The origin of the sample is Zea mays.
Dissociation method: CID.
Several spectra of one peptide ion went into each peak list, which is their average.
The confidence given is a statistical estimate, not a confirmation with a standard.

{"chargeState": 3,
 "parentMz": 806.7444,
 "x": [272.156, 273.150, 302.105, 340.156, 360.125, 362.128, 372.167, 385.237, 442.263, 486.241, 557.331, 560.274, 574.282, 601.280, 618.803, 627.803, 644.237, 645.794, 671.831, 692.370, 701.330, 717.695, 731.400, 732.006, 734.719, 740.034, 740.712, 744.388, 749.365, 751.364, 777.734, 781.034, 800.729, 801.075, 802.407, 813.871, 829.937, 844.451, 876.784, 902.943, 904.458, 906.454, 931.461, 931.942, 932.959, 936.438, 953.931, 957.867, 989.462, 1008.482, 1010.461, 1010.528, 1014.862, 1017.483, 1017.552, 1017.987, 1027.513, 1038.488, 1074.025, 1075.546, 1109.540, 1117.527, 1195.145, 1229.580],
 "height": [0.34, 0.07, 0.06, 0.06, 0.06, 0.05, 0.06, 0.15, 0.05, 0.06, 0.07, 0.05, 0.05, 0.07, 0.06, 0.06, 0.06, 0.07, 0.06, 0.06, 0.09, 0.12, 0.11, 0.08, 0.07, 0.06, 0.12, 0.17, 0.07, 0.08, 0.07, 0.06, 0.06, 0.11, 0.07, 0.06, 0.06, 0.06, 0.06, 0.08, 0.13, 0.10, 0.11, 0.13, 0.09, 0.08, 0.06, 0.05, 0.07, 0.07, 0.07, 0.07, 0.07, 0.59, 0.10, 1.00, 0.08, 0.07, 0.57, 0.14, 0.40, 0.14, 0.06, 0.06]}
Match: SLAIGDGFEHINFLVDDVLESK
Probability correct: 90%
PTMs: none | Calculated monoisotopic mass: 2417.2115 Da | Backbone bonds with an ion: 10 of 21
What each peak is: b3 (272.156) | b4 (385.237) | b5 (442.263) | y5-H2O (557.331) | y10-NH3++ (574.282) | b12-H2O++ (618.803) | b12++ (627.803) | b13++ (701.330) | y20+++ (740.034) | b14-NH3++ (749.365) | y21+++ (777.734) | prec-H2O+++ (800.729) | prec-NH3+++ (801.075) | y15++ (902.943) | y8 (904.458) | y16++ (931.461) | y18-H2O++ (1008.482) | y18++ (1017.483) | y9 (1017.552) | y18++ iso1 (1017.987) | y19++ (1074.025) | y20++ (1109.540)